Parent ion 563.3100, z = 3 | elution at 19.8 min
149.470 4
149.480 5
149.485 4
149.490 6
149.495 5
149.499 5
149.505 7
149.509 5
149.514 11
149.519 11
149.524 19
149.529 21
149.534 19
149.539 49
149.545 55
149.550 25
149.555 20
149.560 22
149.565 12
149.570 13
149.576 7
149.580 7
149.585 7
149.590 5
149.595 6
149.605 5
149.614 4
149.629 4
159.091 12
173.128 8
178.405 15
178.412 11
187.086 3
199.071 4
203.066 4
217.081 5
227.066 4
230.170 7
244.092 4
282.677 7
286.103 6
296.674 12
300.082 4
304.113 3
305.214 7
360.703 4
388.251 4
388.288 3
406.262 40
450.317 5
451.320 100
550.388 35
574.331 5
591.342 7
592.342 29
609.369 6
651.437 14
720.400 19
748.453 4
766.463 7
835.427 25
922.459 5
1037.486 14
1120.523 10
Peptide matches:
* [TMTpro]-TWQDSDTVK[TMTpro] (confidence 99%)
PTMs: a TMTpro tag on the N-terminus and a TMTpro tag on K9; Theoretical neutral mass: 1686.9074 Da; Matched intensity: 41%; Protein match: Torsin-1A-interacting protein 2 (TOR1AIP2, Q8NFQ8); Position in protein: 336-344; Organism: Homo sapiens; Observed mass: 1686.908 Da; Stretches of unproven order: none
Identified fragments:
| m/z | ion |
|---|---|
| 159.091 | imm. W |
| 286.103 | SDT-H2O internal |
| 304.113 | SDT internal |
| 305.214 | cleaved tag |
| 406.262 | b_1 |
| 451.320 | y_1 |
| 550.388 | y_2 |
| 574.331 | b_2-H2O |
| 592.342 | b_2 |
| 651.437 | y_3 |
| 720.400 | b_3 |
| 748.453 | y_4-H2O |
| 766.463 | y_4 |
| 835.427 | b_4 |
| 922.459 | b_5 |
| 1037.486 | b_6 |
| 1120.523 | b_7-H2O |

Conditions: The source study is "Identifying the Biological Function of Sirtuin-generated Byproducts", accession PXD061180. The sample under study is from Homo sapiens. Proteins were digested with trypsin. These are HCD spectra acquired on Orbitrap Fusion Lumos.